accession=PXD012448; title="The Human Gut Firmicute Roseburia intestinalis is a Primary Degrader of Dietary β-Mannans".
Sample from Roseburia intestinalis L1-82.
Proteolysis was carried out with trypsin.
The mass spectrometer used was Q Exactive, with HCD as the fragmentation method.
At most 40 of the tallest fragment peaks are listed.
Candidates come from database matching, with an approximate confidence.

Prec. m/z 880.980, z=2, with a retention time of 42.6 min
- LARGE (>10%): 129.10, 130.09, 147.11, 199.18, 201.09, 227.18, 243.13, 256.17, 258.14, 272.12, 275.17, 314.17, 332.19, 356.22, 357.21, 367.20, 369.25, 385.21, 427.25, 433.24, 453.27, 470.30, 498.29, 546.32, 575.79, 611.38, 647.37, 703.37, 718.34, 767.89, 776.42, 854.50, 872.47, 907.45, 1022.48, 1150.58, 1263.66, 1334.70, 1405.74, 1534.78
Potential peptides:
  LLEAAIKDMETITGQK, probability 0.99
Modifications: none
Bonds covered: 14 of 15
Protein's organism: Roseburia intestinalis
Order not fixed by the main ion series: none
Assignments: 147.11 [y1], 275.17 [y2], 332.19 [y3], 433.24 [y4], 546.32 [y5], 647.37 [y6], 776.42 [y7], 907.45 [y8], 1022.48 [y9], 1150.58 [y10], 575.79 [y10(2+)], 1263.66 [y11], 1334.70 [y12], 1405.74 [y13], 703.37 [y13(2+)], 1534.78 [y14], 767.89 [y14(2+)], 227.18 [b2], 356.22 [b3], 427.25 [b4], 498.29 [b5], 611.38 [b6], 854.50 [b8], 129.10 [y1-H2O], 130.09 [y1-NH3], 258.14 [y2-NH3], 199.18 [a2], 470.30 [a5], 872.47 [parent-NH3(2+)], 201.09 [internal EA], 243.13 [internal LE], 256.17 [internal AAI], 272.12 [internal EAA], 314.17 [internal LEA], 357.21 [internal IKD], 385.21 [internal LEAA]